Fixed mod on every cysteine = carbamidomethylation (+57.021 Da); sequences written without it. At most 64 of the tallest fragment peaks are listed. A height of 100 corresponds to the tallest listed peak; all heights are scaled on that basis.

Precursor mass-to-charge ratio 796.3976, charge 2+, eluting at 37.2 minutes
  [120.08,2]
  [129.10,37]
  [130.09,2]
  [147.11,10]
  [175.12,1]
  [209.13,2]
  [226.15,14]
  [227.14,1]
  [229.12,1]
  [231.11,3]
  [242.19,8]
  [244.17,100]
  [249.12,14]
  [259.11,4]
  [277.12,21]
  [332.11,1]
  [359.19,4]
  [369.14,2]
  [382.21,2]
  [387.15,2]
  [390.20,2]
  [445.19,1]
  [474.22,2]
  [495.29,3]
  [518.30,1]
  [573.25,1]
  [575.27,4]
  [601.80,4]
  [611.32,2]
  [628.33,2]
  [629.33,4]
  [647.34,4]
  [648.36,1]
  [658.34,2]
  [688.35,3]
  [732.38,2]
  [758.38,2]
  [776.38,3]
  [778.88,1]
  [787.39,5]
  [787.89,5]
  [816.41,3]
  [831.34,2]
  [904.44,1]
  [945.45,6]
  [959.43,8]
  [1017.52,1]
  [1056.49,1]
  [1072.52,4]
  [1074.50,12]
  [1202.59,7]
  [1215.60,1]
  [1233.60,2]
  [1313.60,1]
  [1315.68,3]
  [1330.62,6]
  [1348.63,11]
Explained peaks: 120.08 [F immonium], 129.10 [y1-H2O], 130.09 [y1-NH3], 147.11 [y1], 226.15 [y2-H2O], 227.14 [y2-NH3], 242.19 [int(LK)], 244.17 [y2], 249.12 [a2], 259.11 [b2-H2O], 277.12 [b2], 332.11 [int(TDD)], 359.19 [y3], 369.14 [int(EEQ-H2O)], 387.15 [int(EEQ)], 390.20 [b3], 445.19 [int(LTDD)], 474.22 [y4], 518.30 [b4], 575.27 [y5], 601.80 [y10++], 629.33 [b5-H2O], 647.34 [b5], 658.34 [y11++], 688.35 [y6], 758.38 [b6-H2O], 776.38 [b6], 787.39 [p-H2O++], 787.89 [p-NH3++], 816.41 [y7], 904.44 [b7], 945.45 [y8], 1017.52 [b8], 1056.49 [y9-H2O], 1074.50 [y9], 1202.59 [y10], 1233.60 [b10], 1315.68 [y11], 1330.62 [b11-H2O], 1348.63 [b11]
Sequences that fit: {"EFLKEEQLTDDPK": "confident, 99%"}
Modifications: none
Theoretical neutral mass: 1590.7777 Da
Error: +1.8 ppm
Species: Myxococcus xanthus
Neutral mass: 1590.781 Da
Order not shown by the fragments: E1-F2

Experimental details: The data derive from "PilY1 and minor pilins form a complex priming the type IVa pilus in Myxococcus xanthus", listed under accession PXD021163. The biological source of the sample is Myxococcus xanthus DK 1622. Sample details: strain: DK1622 derivative. The digestion used trypsin. What were the spectra measured on? Q Exactive.